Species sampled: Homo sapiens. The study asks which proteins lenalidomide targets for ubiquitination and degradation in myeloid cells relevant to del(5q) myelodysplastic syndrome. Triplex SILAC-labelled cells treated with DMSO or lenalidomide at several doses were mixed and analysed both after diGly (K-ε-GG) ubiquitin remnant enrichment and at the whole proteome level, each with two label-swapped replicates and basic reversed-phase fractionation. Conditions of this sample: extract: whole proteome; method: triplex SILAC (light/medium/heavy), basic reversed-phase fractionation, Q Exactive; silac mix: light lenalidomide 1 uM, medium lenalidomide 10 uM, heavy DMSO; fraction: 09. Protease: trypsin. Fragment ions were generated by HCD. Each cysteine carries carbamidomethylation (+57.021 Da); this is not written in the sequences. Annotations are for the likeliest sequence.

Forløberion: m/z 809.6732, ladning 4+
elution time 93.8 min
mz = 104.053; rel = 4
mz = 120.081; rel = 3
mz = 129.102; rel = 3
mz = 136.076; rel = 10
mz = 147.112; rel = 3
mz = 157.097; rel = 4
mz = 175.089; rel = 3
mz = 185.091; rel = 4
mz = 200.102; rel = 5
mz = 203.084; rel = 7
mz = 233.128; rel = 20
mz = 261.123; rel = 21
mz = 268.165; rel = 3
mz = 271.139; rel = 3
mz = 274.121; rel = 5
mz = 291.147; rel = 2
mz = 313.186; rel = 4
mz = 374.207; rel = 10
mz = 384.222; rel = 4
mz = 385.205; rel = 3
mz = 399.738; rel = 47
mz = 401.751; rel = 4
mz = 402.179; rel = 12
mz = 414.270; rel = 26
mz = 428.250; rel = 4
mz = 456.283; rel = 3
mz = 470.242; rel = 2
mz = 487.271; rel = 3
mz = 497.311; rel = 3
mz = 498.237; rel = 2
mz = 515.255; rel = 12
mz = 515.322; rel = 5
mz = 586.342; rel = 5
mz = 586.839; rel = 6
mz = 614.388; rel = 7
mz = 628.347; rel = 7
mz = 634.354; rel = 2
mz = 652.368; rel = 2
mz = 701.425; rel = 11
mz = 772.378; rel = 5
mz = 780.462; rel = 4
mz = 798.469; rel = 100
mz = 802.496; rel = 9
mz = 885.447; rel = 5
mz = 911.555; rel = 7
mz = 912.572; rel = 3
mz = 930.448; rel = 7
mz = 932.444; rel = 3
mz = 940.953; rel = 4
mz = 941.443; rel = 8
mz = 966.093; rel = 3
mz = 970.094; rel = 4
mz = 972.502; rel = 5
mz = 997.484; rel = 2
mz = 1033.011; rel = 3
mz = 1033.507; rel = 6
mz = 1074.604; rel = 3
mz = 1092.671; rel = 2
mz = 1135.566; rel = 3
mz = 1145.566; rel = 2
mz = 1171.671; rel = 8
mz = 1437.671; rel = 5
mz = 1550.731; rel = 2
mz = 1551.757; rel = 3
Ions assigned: y1 +K = 147.112 | y4 +PGL = 414.270 | y5 +T = 515.322 | y6 +V = 614.388 | y7 +S = 701.425 | y8 +P = 798.469 | y8++ = 399.738 | y9 +L = 911.555 | y9++ = 456.283 | y10 +Y = 1074.604 | y11 +P = 1171.671 | y11++ = 586.342 | b2 +MA = 203.084 | b3 +A = 274.121 | b4 +Q = 402.179 | b5 +I = 515.255 | b6 +I = 628.347 | b9 +GNM = 930.448 | b17++ = 940.953 | b18++ +L = 997.484 | b19++ +A = 1033.011 | y1-H2O = 129.102 | y5-H2O = 497.311 | y8-H2O = 780.462 | b5-NH3 = 498.237 | b17-NH3++ = 932.444 | a2 = 175.089 | a5 = 487.271 | int(PS-CO) = 157.097 | int(PS) = 185.091 | int(AQ) = 200.102 | int(PY-CO) = 233.128 | int(PY) = 261.123 | int(PGL) = 268.165 | int(AAQ) = 271.139 | int(AQI) = 313.186 | int(PYL) = 374.207 | int(AAQI) = 384.222 | int(PSVT) = 385.205 | int(KDLA) = 428.250 | immonium M = 104.053 | immonium Y = 136.076 | y11++ iso1 = 586.839 | b19++ iso1 = 1033.507
Likeliest peptide: MAAQIIGNMYSLTDQKDLAPYLPSVTPGLK (prob. 0.99)
Calculated mass: 3234.6669 Da | Precursor error: -1.0 ppm | Share of listed intensity explained: 84% | Bond coverage: 17 of 29 | Source protein: Stalled ribosome sensor GCN1 (GCN1, Q92616) | Residues: 1634-1663 | Measured neutral mass: 3234.664 Da | Residues the ladder does not order: M1-A2, G7-M9, Y10-D17, P27-L29